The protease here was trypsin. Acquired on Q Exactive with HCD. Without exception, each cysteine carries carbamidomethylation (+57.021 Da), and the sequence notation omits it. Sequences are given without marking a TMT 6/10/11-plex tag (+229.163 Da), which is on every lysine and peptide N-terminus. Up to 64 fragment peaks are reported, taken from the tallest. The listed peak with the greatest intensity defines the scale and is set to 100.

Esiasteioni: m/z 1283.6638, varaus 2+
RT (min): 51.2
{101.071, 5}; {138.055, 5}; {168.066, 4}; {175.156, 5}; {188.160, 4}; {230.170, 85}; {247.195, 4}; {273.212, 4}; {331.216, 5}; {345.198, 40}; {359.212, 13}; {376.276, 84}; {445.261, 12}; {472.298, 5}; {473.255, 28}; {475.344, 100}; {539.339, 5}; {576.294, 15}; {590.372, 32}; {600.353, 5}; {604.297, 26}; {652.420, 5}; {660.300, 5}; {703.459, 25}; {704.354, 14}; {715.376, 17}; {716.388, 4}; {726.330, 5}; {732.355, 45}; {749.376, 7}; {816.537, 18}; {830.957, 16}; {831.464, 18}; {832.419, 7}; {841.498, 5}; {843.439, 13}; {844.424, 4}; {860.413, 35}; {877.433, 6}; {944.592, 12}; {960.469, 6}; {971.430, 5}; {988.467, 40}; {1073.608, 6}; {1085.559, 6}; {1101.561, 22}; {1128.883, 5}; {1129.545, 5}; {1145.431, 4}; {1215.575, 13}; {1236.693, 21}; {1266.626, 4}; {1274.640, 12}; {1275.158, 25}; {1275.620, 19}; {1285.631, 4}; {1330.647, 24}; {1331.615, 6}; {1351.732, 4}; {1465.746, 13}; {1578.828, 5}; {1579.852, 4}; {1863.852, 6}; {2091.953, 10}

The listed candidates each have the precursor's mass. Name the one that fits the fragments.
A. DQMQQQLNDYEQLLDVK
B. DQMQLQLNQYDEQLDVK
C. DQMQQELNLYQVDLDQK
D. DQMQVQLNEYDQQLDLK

It is A, DQMQQQLNDYEQLLDVK.

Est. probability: 0.99
Ions assigned: [(376.276, "y1"), (475.344, "y2"), (590.372, "y3"), (703.459, "y4"), (816.537, "y5"), (944.592, "y6"), (1236.693, "y8"), (1351.732, "y9"), (1465.746, "y10"), (1578.828, "y11"), (345.198, "b1"), (473.255, "b2"), (604.297, "b3"), (732.355, "b4"), (860.413, "b5"), (988.467, "b6"), (1101.561, "b7"), (1215.575, "b8"), (1330.647, "b9"), (1863.852, "b13"), (2091.953, "b15"), (971.430, "b6-NH3"), (445.261, "a2"), (576.294, "a3"), (704.354, "a4"), (832.419, "a5"), (1274.640, "p-H2O²⁺"), (1275.158, "p-NH3²⁺"), (101.071, "immonium Q"), (230.170, "intact tag")]